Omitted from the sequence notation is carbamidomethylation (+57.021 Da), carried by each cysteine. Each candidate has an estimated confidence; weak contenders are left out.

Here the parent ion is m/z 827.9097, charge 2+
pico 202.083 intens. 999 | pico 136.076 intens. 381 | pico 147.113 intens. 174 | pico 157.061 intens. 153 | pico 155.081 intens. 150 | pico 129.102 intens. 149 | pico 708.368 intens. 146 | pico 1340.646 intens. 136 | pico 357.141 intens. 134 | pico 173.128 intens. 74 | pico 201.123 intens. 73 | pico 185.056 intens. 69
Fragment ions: 147.113 -> y1; 708.368 -> y6; 1340.646 -> y12; 202.083 -> b2; 129.102 -> y1-H2O; 185.056 -> b2-NH3; 155.081 -> internal PG; 357.141 -> internal PGSD; 136.076 -> imm Y
Best candidate: SNIPGSDYINANYVK
Confidence: 90%
Mods: none; Formula: C73H111N19O25; Theoretical neutral mass: 1653.7999 Da; Mass error: +3.0 ppm; Explained intensity: 89%; Bond coverage: 4 of 14; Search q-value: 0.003; From protein: Tyrosine-protein phosphatase non-receptor type (PTPN6, F6U9W6); Species: Equus caballus

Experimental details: The sample was taken from Equus caballus. Conditions of this sample: material: synovial fluid; extract: ProteoMiner depleted. Digestion enzyme: trypsin. These spectra were measured on Q Exactive.